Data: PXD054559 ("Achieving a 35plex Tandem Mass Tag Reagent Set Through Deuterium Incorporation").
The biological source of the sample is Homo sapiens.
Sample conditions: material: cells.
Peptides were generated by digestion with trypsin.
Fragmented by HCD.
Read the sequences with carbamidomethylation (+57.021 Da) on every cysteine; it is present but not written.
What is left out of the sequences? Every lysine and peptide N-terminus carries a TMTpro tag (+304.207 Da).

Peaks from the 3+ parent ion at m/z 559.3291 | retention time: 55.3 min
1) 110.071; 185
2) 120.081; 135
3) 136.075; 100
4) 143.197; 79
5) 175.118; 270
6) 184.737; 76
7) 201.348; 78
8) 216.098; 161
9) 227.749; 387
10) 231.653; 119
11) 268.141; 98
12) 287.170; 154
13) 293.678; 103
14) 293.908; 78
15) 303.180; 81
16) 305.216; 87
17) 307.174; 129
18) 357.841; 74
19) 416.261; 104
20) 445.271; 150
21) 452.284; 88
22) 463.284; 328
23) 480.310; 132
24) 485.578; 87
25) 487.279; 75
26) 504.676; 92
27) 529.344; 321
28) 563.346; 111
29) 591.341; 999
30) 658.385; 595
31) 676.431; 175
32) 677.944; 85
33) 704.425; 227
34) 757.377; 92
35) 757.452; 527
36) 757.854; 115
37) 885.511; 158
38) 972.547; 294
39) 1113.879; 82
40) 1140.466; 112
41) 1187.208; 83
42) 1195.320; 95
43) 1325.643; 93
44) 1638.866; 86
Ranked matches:
#1 GTQLSQVEILQR (99%)
Mods: only the fixed ones
Formula: C66[13C]7H127N19[15N]2O23
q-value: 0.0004
Source protein: DNA-binding protein inhibitor ID-3 (ID3, Q02535)
Position in protein: 61-72
Taxon: Homo sapiens
Precursor neutral mass: 1674.965 Da
Stretches of unproven order: G1-T2
Fragment annotation: 175.118 is y_1 | 216.098 is SQ internal | 303.180 is y_2 | 305.216 is intact tag | 416.261 is y_3 | 445.271 is b_2-H2O | 463.284 is b_2 | 529.344 is y_4 | 563.346 is a_3 | 591.341 is b_3 | 658.385 is y_5 | 676.431 is a_4 | 704.425 is b_4 | 757.452 is y_6 | 885.511 is y_7 | 972.547 is y_8